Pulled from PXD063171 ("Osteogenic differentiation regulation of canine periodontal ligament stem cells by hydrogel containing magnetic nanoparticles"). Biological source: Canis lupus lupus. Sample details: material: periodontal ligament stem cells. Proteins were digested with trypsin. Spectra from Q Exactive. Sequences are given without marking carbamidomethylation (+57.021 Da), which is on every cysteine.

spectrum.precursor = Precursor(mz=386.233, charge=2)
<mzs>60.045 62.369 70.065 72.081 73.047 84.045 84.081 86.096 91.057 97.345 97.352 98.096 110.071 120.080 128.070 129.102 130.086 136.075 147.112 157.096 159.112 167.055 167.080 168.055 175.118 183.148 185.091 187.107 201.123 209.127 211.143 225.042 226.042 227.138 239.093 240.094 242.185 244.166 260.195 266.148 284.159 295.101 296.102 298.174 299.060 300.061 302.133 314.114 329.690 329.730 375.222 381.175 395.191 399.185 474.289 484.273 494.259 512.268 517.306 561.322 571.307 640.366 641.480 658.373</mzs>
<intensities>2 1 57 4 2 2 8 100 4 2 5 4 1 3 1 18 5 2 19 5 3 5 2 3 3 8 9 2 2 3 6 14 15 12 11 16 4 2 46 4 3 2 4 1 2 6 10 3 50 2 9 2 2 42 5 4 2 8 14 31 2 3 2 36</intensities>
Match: LPSVDLK - confident
Modifications: none
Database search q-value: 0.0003
Protein: Phosphate transporter (SLC20A1, A0A8C0SEM7)
Residues: 338-344
Protein's organism: Canis lupus
Explained peaks:
* 147.112 = y1
* 260.195 = y2
* 375.222 = y3
* 474.289 = y4
* 561.322 = y5
* 658.373 = y6
* 329.690 = y6²⁺
* 211.143 = b2
* 298.174 = b3
* 512.268 = b5
* 129.102 = y1-H2O
* 130.086 = y1-NH3
* 242.185 = y2-H2O
* 640.366 = y6-H2O
* 494.259 = b5-H2O
* 183.148 = a2
* 484.273 = a5
* 157.096 = int. PS-CO
* 159.112 = int. SV-CO
* 167.080 = int. PS-H2O
* 185.091 = int. PS
* 187.107 = int. SV
* 266.148 = int. PSV-H2O
* 284.159 = int. PSV
* 302.133 = int. SVD
* 399.185 = int. PSVD
* 60.045 = imm S
* 70.065 = imm P
* 72.081 = imm V
* 84.081 = imm K-NH3
* 86.096 = imm L/I